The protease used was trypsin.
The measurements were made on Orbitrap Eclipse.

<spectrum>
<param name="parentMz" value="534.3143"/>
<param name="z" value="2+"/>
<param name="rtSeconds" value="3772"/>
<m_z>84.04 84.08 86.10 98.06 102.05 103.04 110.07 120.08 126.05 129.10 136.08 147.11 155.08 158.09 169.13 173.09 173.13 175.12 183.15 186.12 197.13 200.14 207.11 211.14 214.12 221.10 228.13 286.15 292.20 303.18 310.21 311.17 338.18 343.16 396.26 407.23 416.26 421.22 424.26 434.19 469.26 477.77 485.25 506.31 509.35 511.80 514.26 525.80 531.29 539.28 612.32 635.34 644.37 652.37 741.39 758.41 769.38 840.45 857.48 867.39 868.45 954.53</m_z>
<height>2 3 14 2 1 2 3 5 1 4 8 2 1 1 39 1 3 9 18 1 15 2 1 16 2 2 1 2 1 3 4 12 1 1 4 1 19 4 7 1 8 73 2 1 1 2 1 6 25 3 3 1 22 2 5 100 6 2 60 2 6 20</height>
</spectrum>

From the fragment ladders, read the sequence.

Precursor m/z 534.3143 at 2+ works out to 1066.614 Da neutral mass.

The y series is read from the C-terminus and starts from water plus a proton (19.018):
y1 175.12: +156.10 = R
y2 303.18: +128.06 = Q
y3 416.26: +113.08 = L/I
y4 531.29: +115.03 = D
y5 644.37: +113.08 = L/I
y6 758.41: +114.04 = N
y7 857.48: +99.07 = V
y8 954.53: +97.05 = P
Delta (MH+ - last y): 113.09 = L/I

b ions in order from the N-terminus, measured from a proton (1.007):
b2 211.14: +210.13 = maybe L/I + P; order not shown
b3 310.21: +99.07 = V
b4 424.26: +114.05 = N
b6 652.37: +228.11 = maybe D + L/I, or E + V, or M + P; order not shown
Final b -> MH+ less water: 397.24 = a gap that this step does not resolve

The matched peptide reads LPVNIDLQR and has a calculated mass of 1066.613 Da. The ladders do not distinguish L from I.

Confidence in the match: 99%
Fragment annotation: 84.04: imm(Q-NH3), 86.10: imm(L/I), 158.09: y1-NH3+, 169.13: PV-CO internal, 175.12: y1+, 183.15: a2+, 186.12: VN-CO internal, 197.13: PV internal, 200.14: NI-CO internal, 211.14: b2+, 214.12: VN internal, 228.13: NI internal, 286.15: y2-NH3+, 292.20: b3-H2O+, 303.18: y2+, 310.21: b3+, 311.17: PVN internal, 343.16: NID internal, 396.26: a4+, 407.23: b4-NH3+, 416.26: y3+, 424.26: b4+, 469.26: y8-NH3++, 477.77: y8++, 514.26: y4-NH3+, 525.80: p-NH3++, 531.29: y4+, 539.28: PVNID internal, 635.34: b6-NH3+, 644.37: y5+, 652.37: b6+, 741.39: y6-NH3+, 758.41: y6+, 857.48: y7+, 954.53: y8+